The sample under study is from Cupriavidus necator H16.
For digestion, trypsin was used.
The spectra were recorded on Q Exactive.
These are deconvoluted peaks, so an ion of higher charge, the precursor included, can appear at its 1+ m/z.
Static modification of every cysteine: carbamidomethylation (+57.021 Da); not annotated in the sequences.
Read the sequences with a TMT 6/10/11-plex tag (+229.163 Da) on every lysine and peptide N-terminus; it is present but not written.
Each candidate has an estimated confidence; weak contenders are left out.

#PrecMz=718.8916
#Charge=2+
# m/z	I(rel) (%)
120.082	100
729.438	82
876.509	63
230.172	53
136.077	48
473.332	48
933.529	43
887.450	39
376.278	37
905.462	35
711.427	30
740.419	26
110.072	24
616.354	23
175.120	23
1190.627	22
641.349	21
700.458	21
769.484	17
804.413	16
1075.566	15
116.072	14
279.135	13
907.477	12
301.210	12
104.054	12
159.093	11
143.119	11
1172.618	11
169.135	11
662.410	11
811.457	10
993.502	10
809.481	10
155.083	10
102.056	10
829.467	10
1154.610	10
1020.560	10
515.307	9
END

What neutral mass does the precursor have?
Mass (neutral) 1435.769 Da, computed as (m/z − 1.00728) × 2.

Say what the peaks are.
y1 116.072; b3 515.307; b4 616.354; b5 729.438; b6 876.509; b7 933.529; b8 1020.560; b5-H2O 711.427; b10-H2O 1190.627; imm F 120.082; tag ion 230.172

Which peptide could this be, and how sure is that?
DVATLFGSSTIP, probability 0.90

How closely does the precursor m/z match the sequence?
The theoretical m/z is 718.8954, which gives an error of -5.2 ppm.

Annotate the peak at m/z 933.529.
You are looking at b7 at m/z 933.529, which corresponds to the first 7 residues (DVATLFG), charge 1+.